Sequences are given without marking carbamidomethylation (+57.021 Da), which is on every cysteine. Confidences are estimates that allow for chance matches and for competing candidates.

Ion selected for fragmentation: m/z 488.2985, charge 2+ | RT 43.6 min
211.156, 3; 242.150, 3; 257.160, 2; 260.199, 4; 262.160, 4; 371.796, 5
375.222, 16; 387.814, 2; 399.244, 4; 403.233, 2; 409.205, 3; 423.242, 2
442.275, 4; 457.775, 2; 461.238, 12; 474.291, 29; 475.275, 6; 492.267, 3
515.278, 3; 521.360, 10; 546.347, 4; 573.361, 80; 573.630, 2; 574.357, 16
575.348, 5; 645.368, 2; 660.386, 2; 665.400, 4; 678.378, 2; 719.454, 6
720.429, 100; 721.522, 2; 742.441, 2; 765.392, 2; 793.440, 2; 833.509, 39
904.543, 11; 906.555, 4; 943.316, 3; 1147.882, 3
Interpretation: AALFVVDIK
Estimated confidence: very high
Other contenders: none in contention
Calculated mass: 974.5801 Da | Matched intensity: 71% | Bonds covered: 7 of 8 | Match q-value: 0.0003 | Source protein: Small ribosomal subunit protein uS2 (rpsB, A5FJG9) | Protein positions: 160-168 | Taxon: Flavobacterium johnsoniae | Observed mass: 974.582 Da | Peptide ends: one end was not made by the enzyme | Order not shown by the fragments: I8-K9
Fragment annotation: {"y6+": 720.429, "y5+": 573.361, "y7+": 833.509, "y4+": 474.291, "y3+": 375.222, "internal FVVD": 461.238, "y8+": 904.543, "y2+": 260.199, "b4+": 403.233}

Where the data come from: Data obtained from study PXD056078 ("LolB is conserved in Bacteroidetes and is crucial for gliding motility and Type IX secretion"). The sample derives from Flavobacterium johnsoniae. Peptides were produced with trypsin as the protease. The data come from timsTOF Pro.